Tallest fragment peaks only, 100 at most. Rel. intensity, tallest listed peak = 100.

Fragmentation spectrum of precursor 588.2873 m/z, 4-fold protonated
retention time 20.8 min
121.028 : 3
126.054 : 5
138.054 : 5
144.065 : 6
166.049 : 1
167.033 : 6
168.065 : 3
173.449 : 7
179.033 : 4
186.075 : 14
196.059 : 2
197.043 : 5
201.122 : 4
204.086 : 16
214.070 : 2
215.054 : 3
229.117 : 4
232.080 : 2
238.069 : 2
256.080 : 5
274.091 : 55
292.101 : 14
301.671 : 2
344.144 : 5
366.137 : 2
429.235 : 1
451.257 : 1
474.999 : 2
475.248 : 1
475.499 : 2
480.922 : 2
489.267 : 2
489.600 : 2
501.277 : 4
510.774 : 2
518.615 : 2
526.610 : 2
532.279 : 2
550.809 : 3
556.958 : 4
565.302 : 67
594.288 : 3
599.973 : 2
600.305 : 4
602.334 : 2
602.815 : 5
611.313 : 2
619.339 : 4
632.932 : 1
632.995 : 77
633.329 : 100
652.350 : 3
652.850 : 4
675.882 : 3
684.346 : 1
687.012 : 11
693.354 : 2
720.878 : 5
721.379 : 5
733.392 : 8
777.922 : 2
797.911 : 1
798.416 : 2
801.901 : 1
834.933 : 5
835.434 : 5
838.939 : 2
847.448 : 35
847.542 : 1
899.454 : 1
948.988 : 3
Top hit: VEDLHVGATVAPSSRR and O-linked sugar of composition HexNAc1Hex1NeuAc1 (+656.228 Da), position not fixed by the fragments
Est. probability: 90%
Not ruled out: none in contention
Measured neutral mass: 2349.120 Da
Explained peaks: 633.329 = Y1^3+ iso1; 632.995 = Y1^3+; 565.302 = Y0^3+; 274.091 = NeuAc-H2O; 847.448 = Y0^2+; 204.086 = HexNAc; 186.075 = HexNAc-H2O; 292.101 = NeuAc; 733.392 = y14^2+; 144.065 = HexNAc fragment; 138.054 = HexNAc fragment; 344.144 = b3; 619.339 = y12^2+; 201.122 = a2; 501.277 = y10^2+; 229.117 = b2; 594.288 = b5; 675.882 = y13^2+; 550.809 = y11^2+; 168.065 = HexNAc-2H2O; 948.988 = Y1^2+; 532.279 = y15^3+; 489.600 = y14^3+ iso1; 489.267 = y14^3+; 693.354 = b6; 366.137 = HexHexNAc; 602.334 = y5; 475.499 = Y1^4+ iso2; 301.671 = y5^2+; 798.416 = y15^2+ iso1; 474.999 = Y1^4+; 475.248 = Y1^4+ iso1; 797.911 = y15^2+

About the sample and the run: Sample details: organism: Homo sapiens; material: purified holo-transferrin coupled to thiorhodamine singlet oxygen generator; biocytin-hydrazide: none; method: nanoLC reversed phase C18, Orbitrap Fusion Lumos, data-dependent acquisition. Digestion was done with trypsin. Frag. method: HCD.